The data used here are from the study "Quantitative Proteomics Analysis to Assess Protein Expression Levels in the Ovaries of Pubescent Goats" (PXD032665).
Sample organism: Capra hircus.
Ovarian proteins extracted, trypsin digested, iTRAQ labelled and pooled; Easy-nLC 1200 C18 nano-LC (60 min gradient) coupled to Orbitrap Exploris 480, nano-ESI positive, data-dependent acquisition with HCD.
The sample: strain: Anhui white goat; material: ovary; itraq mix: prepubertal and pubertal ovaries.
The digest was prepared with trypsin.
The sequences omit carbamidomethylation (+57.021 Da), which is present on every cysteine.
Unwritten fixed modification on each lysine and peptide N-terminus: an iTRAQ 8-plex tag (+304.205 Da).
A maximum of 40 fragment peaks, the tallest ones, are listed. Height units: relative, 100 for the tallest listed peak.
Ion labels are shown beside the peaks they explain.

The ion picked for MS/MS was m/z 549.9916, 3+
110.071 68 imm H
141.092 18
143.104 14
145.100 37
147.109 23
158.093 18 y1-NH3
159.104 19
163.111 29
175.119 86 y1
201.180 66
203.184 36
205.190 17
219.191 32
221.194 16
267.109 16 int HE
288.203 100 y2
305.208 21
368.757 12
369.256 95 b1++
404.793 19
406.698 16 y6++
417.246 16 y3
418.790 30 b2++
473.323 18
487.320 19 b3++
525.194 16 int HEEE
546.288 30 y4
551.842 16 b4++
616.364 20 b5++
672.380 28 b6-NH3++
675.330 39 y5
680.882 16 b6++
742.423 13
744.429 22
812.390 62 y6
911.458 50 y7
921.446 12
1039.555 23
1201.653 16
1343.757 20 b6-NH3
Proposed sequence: KVHEEEIR
Confidence in the match: secure, 99%
Mods: only the fixed ones; Molecular formula: C58[13C]14H122N20[15N]2O21; Mass error: -2.2 ppm; Bond coverage: 7 of 7; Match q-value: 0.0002; Neutral mass: 1646.953 Da; Order taken from the database: none